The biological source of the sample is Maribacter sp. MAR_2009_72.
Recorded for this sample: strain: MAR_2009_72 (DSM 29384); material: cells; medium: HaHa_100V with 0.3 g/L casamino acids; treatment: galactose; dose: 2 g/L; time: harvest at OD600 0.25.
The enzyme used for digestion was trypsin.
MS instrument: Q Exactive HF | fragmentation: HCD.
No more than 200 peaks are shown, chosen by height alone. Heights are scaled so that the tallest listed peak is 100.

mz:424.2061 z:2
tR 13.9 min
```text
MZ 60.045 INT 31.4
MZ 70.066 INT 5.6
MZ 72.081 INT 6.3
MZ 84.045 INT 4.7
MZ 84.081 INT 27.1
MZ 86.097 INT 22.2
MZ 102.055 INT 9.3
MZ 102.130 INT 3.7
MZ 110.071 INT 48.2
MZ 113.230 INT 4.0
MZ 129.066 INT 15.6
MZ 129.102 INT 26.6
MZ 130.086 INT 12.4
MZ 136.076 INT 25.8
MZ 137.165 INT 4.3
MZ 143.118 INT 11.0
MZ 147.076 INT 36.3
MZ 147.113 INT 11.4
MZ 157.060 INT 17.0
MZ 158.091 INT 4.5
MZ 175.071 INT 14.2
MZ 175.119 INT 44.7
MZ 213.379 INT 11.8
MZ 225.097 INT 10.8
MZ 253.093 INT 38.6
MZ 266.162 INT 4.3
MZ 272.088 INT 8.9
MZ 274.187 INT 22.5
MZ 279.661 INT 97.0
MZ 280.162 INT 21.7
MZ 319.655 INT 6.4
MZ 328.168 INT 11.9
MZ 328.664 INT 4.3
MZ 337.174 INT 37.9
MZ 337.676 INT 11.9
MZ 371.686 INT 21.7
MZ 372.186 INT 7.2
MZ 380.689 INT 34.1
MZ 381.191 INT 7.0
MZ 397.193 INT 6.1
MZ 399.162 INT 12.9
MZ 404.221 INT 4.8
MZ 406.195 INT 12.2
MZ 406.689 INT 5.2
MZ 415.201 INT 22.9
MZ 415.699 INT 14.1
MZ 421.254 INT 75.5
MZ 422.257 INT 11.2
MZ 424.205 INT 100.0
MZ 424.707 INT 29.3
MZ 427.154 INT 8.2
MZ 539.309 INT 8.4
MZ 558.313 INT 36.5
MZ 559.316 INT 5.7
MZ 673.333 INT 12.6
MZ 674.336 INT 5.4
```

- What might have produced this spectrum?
  SSDHFVR (confident)

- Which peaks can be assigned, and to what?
  60.05 [a1], 72.08 [V immonium], 110.07 [H immonium], 147.08 [a2], 157.06 [b2-H2O], 158.09 [y1-NH3], 175.07 [b2], 175.12 [y1], 225.10 [int. DH-CO], 253.09 [int. DH], 272.09 [b3-H2O], 274.19 [y2], 279.66 [y4++], 280.16 [y4++ M+1], 328.17 [y5-H2O++], 328.66 [y5-NH3++], 337.17 [y5++], 337.68 [y5++ M+1], 371.69 [y6-H2O++], 372.19 [y6-H2O++ M+1], 380.69 [y6++], 381.19 [y6++ M+1], 399.16 [a4], 415.20 [precursor-H2O++], 415.70 [precursor-H2O++ M+1], 421.25 [y3], 422.26 [y3 M+1], 424.21 [precursor++], 424.71 [precursor++ M+1], 427.15 [b4], 558.31 [y4], 559.32 [y4 M+1], 673.33 [y5], 674.34 [y5 M+1]

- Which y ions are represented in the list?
  y1, y2, y3, y4, y5 and y6.